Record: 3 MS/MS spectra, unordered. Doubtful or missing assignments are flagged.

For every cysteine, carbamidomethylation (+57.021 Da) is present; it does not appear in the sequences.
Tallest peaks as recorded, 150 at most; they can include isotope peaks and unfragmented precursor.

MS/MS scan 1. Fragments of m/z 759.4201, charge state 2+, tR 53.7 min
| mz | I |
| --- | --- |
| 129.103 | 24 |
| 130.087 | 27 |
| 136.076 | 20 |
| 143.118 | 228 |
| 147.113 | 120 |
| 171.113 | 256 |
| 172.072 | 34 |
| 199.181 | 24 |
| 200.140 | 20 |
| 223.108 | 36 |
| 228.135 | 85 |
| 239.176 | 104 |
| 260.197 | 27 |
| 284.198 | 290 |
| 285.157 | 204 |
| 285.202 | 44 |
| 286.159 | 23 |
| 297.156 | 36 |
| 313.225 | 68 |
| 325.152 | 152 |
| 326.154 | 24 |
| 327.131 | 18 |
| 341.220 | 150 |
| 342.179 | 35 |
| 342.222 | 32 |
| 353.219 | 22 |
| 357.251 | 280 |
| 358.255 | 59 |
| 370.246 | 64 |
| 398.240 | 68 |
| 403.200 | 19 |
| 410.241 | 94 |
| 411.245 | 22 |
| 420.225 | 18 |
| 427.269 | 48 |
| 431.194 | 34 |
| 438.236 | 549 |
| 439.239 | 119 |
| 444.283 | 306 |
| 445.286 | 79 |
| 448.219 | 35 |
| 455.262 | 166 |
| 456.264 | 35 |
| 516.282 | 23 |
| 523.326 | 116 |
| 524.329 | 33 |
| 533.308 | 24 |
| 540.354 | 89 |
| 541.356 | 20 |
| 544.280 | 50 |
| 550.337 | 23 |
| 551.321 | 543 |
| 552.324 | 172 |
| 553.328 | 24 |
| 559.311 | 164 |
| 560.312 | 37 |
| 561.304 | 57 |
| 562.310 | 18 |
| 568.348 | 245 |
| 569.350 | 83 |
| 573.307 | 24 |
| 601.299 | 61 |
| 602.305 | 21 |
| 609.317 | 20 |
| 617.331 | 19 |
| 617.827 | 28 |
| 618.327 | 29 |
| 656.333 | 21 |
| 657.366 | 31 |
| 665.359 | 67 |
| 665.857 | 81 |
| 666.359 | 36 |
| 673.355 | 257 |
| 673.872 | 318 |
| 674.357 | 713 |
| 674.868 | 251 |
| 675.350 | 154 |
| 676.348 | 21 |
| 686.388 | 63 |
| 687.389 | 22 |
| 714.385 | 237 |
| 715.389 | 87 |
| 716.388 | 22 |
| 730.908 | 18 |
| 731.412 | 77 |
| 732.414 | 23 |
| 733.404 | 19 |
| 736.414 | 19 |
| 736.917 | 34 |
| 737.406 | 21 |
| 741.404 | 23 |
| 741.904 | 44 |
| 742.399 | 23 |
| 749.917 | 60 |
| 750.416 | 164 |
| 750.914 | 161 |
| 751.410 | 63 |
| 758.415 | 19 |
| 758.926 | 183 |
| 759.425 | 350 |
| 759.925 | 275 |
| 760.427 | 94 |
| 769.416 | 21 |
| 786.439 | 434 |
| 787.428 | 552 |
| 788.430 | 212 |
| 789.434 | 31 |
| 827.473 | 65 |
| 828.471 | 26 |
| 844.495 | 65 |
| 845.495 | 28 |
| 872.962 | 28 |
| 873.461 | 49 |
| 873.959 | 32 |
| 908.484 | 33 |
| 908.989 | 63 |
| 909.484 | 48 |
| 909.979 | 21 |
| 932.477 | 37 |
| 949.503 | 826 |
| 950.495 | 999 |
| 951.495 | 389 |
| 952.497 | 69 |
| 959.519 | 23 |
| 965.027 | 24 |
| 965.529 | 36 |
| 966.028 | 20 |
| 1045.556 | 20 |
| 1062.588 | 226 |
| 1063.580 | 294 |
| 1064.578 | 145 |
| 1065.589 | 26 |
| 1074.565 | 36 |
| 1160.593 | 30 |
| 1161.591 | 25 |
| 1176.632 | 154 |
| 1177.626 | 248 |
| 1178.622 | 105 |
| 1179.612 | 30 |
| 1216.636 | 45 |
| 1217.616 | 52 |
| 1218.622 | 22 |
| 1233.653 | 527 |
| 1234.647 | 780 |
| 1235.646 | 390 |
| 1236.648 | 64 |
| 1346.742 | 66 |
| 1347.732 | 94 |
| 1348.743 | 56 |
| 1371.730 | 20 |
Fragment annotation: y_1 at 147.113, y_2 at 260.197, y_3 at 357.251, y_4 at 444.283, y_5 at 559.311, y_6 at 673.355, y_7 at 786.439, y_8 at 949.503, y_9 at 1062.588, y_10 at 1176.632, y_11 at 1233.653, y_11++ at 617.331, y_12 at 1346.742, y_12++ at 673.872, b_2 at 171.113, b_3 at 284.198, b_4 at 341.220, b_5 at 455.262, b_6 at 568.348, b_7 at 731.412, b_8 at 844.495, b_11 at 1160.593, y_1-H2O at 129.103, y_1-NH3 at 130.087, y_6-NH3 at 656.333, y_7-NH3 at 769.416, y_8-NH3 at 932.477, y_9-NH3 at 1045.556, y_11-NH3 at 1216.636, y_12-NH3++ at 665.359, b_5-NH3 at 438.236, b_6-H2O at 550.337, b_6-NH3 at 551.321, b_7-NH3 at 714.385, b_8-NH3 at 827.473, a_2 at 143.118, a_4 at 313.225, a_5 at 427.269, a_6 at 540.354, prec-H2O++ at 749.917, prec-NH3++ at 750.416, prec++ at 758.926, GN internal at 172.072, NL-CO internal at 200.140, NL internal at 228.135, IGN internal at 285.157, LIGN internal at 398.240, GNLY internal at 448.219, immonium Y at 136.076, b_3 isotope at 285.202, IGN internal isotope at 286.159, b_4 isotope at 342.222, y_3 isotope at 358.255, b_5-NH3 isotope at 439.239, y_4 isotope at 445.286, b_5 isotope at 456.264, a_6 isotope at 541.356, b_6-NH3 isotope at 552.324, b_6-NH3 2nd isotope at 553.328, y_5 isotope at 560.312, b_6 isotope at 569.350, y_11++ isotope at 617.827, y_11++ 2nd isotope at 618.327, y_12-NH3++ isotope at 665.857, y_12-NH3++ 2nd isotope at 666.359, y_6 isotope at 674.357, b_7-NH3 isotope at 715.389, b_7-NH3 2nd isotope at 716.388, b_7 isotope at 732.414, prec-NH3++ isotope at 750.914, prec-NH3++ 2nd isotope at 751.410, prec++ isotope at 759.425, prec++ 2nd isotope at 759.925, prec++ 3rd isotope at 760.427, b_8-NH3 isotope at 828.471, b_8 isotope at 845.495, b_11 isotope at 1161.591, y_10 isotope at 1177.626, y_10 2nd isotope at 1178.622, y_11 isotope at 1234.647, y_11 2nd isotope at 1235.646, y_11 3rd isotope at 1236.648
Match: GLIGNLYLNDSPLK as its M+1 isotope
ID confidence: very likely

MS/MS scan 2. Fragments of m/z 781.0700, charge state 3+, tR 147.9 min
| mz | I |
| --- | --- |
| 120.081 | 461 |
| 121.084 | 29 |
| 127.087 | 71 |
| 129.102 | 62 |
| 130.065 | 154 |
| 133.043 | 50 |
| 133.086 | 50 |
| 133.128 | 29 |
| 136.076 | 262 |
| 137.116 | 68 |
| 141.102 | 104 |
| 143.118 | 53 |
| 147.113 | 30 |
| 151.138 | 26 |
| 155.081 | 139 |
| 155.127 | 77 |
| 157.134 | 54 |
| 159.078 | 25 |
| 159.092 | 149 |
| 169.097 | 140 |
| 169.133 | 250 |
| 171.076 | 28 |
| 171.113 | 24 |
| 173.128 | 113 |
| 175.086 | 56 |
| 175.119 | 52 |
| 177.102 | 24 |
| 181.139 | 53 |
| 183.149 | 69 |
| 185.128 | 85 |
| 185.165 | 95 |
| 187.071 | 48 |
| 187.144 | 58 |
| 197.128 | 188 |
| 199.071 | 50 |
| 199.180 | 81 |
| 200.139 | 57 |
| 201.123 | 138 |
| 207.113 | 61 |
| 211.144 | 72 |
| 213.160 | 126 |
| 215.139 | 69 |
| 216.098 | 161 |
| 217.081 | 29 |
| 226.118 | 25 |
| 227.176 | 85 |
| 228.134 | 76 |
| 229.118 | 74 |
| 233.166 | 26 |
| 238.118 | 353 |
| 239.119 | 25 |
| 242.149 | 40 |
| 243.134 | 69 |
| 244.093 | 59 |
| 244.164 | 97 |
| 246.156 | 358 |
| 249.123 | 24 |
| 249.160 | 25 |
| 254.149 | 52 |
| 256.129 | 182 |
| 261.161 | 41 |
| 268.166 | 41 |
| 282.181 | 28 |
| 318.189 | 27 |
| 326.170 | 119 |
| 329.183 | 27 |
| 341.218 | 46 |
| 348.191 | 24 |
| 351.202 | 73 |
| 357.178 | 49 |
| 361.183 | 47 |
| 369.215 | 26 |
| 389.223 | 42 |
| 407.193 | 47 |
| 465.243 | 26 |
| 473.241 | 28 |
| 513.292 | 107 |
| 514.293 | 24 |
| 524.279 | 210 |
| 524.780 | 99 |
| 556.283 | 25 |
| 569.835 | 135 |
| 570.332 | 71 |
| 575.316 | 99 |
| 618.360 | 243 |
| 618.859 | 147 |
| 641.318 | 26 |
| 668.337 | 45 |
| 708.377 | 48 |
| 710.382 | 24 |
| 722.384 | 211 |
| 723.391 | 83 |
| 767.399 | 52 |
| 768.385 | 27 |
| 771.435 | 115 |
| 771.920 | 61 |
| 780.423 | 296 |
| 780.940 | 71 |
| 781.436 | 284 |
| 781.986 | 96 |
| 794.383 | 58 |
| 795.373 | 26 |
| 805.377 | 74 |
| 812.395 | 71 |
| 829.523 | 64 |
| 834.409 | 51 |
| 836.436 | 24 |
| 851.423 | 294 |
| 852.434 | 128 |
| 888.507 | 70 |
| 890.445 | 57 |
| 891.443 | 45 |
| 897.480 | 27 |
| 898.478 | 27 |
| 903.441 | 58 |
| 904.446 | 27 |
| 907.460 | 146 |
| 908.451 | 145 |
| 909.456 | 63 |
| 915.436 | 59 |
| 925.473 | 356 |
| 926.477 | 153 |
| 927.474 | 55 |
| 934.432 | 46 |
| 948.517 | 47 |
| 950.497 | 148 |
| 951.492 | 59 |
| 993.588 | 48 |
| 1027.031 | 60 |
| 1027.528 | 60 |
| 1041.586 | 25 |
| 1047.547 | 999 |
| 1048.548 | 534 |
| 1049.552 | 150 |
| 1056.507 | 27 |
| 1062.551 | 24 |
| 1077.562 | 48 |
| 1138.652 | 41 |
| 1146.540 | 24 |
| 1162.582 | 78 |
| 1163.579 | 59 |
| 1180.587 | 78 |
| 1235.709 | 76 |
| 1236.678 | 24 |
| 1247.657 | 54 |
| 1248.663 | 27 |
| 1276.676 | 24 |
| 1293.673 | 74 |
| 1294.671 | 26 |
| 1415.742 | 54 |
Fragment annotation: y_1 at 175.119, y_2 at 246.156, y_3 at 361.183, y_5 at 575.316, y_6 at 722.384, y_7 at 851.423, y_8 at 950.497, y_9 at 1047.547, y_9++ at 524.279, y_11 at 1247.657, y_13 at 1415.742, y_13++ at 708.377, b_2 at 159.078, b_3 at 216.098, b_8 at 668.337, b_10 at 812.395, b_11 at 925.473, b_14 at 1180.587, b_15 at 1293.673, y_7-NH3 at 834.409, b_6-H2O at 465.243, b_10-H2O at 794.383, b_10-NH3 at 795.373, b_11-H2O at 907.460, b_11-NH3 at 908.451, b_14-H2O at 1162.582, a_11 at 897.480, GP-CO internal at 127.087, PA-CO internal at 141.102, GL-CO internal at 143.118, GP internal at 155.081, PA internal at 169.097, PV-CO internal at 169.133, GL internal at 171.113, SL-CO internal at 173.128, IP-CO internal at 183.149, DA internal at 187.071, TI-CO internal at 187.144, PV internal at 197.128, LN-CO internal at 200.139, SL internal at 201.123, IP internal at 211.144, TI internal at 215.139, LN internal at 228.134, VE internal at 229.118, PAS-H2O internal at 238.118, FT internal at 249.123, PAS internal at 256.129, PGL internal at 268.166, IPA internal at 282.181, PVE internal at 326.170, ASGI internal at 329.183, IPAS internal at 369.215, PVEF internal at 473.241, immonium F at 120.081, immonium F isotope at 121.084, PAS-H2O internal isotope at 239.119, y_9++ isotope at 524.780, y_6 isotope at 723.391, y_7 isotope at 852.434, a_11 isotope at 898.478, b_11-NH3 isotope at 909.456, b_11 isotope at 926.477, b_11 2nd isotope at 927.474, y_9 isotope at 1048.548, y_9 2nd isotope at 1049.552, b_14-H2O isotope at 1163.579, y_11 isotope at 1248.663, b_15 isotope at 1294.671
Match: ASGPGLNASGIPASLPVEFTIDAR as its M+1 isotope
ID confidence: very likely

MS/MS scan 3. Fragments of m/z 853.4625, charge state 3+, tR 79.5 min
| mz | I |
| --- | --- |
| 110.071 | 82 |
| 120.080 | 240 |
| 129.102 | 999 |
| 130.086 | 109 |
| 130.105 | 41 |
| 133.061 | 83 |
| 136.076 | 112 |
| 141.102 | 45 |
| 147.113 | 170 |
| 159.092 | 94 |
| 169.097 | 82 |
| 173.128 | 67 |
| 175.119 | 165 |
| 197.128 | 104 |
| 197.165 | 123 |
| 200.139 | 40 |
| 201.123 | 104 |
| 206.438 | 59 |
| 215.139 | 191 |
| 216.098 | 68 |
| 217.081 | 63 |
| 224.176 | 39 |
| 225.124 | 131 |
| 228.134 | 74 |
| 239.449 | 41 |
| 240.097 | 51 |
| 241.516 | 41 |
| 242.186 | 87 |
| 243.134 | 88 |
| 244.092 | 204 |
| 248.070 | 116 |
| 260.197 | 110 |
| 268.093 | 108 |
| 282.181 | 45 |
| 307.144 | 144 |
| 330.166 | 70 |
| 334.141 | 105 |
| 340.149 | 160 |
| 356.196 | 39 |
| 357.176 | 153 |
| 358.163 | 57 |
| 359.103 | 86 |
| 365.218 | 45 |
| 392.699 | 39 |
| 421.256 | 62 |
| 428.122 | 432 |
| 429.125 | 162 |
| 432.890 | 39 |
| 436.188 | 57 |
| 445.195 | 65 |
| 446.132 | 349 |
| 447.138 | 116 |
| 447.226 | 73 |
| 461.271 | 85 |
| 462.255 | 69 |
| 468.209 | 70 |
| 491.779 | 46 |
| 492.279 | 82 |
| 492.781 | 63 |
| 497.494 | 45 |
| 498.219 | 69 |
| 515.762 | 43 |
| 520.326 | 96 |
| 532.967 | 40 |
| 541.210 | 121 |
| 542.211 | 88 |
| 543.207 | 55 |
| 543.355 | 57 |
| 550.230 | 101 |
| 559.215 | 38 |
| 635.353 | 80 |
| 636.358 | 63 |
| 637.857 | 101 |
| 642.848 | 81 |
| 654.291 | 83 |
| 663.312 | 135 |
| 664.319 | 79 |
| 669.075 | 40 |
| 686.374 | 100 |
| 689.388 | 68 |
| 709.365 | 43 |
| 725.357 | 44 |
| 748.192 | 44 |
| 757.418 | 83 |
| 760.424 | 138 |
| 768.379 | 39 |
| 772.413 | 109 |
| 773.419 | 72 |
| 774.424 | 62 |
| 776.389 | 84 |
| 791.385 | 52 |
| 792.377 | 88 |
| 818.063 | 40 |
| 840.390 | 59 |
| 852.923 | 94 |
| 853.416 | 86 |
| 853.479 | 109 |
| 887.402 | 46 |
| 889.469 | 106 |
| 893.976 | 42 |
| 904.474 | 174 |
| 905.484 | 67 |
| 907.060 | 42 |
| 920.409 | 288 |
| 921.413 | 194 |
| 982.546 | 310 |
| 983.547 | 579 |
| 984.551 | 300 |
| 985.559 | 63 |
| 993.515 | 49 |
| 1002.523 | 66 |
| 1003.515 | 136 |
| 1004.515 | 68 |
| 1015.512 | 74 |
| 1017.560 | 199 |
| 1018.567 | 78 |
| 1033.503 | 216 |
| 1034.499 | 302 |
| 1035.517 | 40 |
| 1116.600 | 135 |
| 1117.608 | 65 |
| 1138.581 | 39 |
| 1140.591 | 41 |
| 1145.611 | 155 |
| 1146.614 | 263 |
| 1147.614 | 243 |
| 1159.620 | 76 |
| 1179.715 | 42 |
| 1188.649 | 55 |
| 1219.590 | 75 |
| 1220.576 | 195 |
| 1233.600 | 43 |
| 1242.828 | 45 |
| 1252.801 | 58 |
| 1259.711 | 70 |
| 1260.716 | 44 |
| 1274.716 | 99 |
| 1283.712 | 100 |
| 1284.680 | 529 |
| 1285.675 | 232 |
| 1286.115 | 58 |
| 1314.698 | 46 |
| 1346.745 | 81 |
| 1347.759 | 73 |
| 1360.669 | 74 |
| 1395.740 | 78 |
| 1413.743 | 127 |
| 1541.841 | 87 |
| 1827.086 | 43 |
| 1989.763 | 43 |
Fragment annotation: y_1 at 147.113, y_2 at 260.197, y_4 at 462.255, y_6 at 689.388, y_7 at 760.424, y_8 at 889.469, y_9 at 1003.515, y_10 at 1116.600, y_12 at 1284.680, y_12++ at 642.848, y_13 at 1413.743, y_14 at 1541.841, b_2 at 242.186, b_6 at 686.374, b_7 at 757.418, b_8 at 904.474, b_9 at 1017.560, b_11 at 1274.716, b_11++ at 637.857, y_1-H2O at 129.102, y_1-NH3 at 130.086, y_13-H2O at 1395.740, b_2-H2O at 224.176, PAL internal at 282.181, ISE internal at 330.166, DAF internal at 334.141, LNE internal at 357.176, ELD internal at 358.163, SELD internal at 445.195, LDAF internal at 447.226, immonium F at 120.080, y_1-H2O isotope at 130.105, b_8 isotope at 905.484, y_9 isotope at 1004.515, b_9 isotope at 1018.567, y_10 isotope at 1117.608, y_12 isotope at 1285.675
Match: KISELDAFLKEPALNEANLSN(+0.98)LK
ID confidence: toss-up
Alternative assignments: KISELDAFLKEPALNEAN(+0.98)LSNLK (toss-up)
The fragments leave the site open.

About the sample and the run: Sampled organism(s): Homo sapiens. Enzyme: trypsin. How were the ions fragmented? By HCD.